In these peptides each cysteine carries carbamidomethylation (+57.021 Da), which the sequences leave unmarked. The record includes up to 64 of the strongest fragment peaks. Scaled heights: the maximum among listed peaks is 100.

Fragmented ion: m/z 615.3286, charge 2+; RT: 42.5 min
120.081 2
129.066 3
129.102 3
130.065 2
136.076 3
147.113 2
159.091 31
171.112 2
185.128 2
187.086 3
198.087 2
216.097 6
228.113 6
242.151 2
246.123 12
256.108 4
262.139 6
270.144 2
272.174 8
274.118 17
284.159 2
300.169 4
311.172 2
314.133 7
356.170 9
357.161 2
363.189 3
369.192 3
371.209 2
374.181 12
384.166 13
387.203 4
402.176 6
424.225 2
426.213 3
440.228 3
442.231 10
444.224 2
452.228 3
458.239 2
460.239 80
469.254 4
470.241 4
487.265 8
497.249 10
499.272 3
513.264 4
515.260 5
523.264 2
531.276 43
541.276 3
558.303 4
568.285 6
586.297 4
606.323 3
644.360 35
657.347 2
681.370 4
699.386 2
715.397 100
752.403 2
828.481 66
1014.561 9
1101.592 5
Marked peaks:
mz,ion
147.11,y1
262.14,y2
363.19,y3
460.24,y4
531.28,y5
644.36,y6
715.40,y7
828.48,y8
1014.56,y9
1101.59,y10
129.07,b2
216.10,b3
402.18,b4
515.26,b5
586.30,b6
699.39,b7
129.10,y1-H2O
442.23,y4-H2O
513.26,y5-H2O
499.27,y9-NH3²⁺
198.09,b3-H2O
384.17,b4-H2O
497.25,b5-H2O
568.29,b6-H2O
681.37,b7-H2O
752.40,b8-H2O
374.18,a4
487.27,a5
558.30,a6
606.32,precursor-H2O²⁺
185.13,int LA
246.12,int SW-CO
256.11,int SW-H2O
270.14,int APT
272.17,int WL-CO
274.12,int SW
300.17,int WL
314.13,int PTD
369.19,int SWL-H2O
371.21,int WLA
387.20,int SWL
458.24,int ASWL
159.09,imm(W)
Top candidate: GASWLALAPTDK (prob. 0.99)
Modified residues: none; Elemental formula: C56H88N14O17; Theoretical neutral mass: 1228.6452 Da; Error: -2.1 ppm; Intensity explained: 90%; Bond coverage: 10 of 11; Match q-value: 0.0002; Measured neutral mass: 1228.643 Da

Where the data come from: Digestion enzyme: trypsin. Instrument used: LTQ Orbitrap Elite. Fragmentation used: HCD.